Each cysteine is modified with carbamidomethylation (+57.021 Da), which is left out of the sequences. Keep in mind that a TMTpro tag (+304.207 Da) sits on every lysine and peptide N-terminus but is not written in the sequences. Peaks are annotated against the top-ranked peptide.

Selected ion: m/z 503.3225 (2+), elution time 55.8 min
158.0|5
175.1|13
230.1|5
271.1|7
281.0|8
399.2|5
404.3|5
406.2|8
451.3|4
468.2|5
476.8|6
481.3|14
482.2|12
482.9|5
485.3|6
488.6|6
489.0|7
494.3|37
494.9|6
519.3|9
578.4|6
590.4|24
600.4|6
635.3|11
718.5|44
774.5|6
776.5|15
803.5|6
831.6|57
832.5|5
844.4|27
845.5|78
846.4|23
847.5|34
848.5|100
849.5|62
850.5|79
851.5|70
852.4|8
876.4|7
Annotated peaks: y1-NH3 = 158.0, y1 = 175.1, y2-NH3 = 271.1, y4-NH3 = 399.2, b1 = 406.2, prec-H2O++ = 494.3, b2 = 519.3, b3 = 590.4, y6 = 600.4, b5 = 718.5, a6 = 803.5, b6 = 831.6, b6 iso1 = 832.5
Putative peptide: TIAGALR (0.90)
Mods: only the fixed ones
Elemental formula: C38[13C]7H81N11[15N]2O12
Calculated monoisotopic mass: 1004.6303 Da
Error: +0.1 ppm
Matched intensity: 27%
Measured neutral mass: 1004.630 Da
Order taken from the database: G4-A5

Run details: The sample derives from Streptomyces formicae. The sample: material: whole-cell biomass; medium: SFM agar; time: 5 days growth. Proteins were digested with trypsin. Recorded with CID fragmentation (instrument: Orbitrap Eclipse). Fragment tolerance: 0.5 m/z.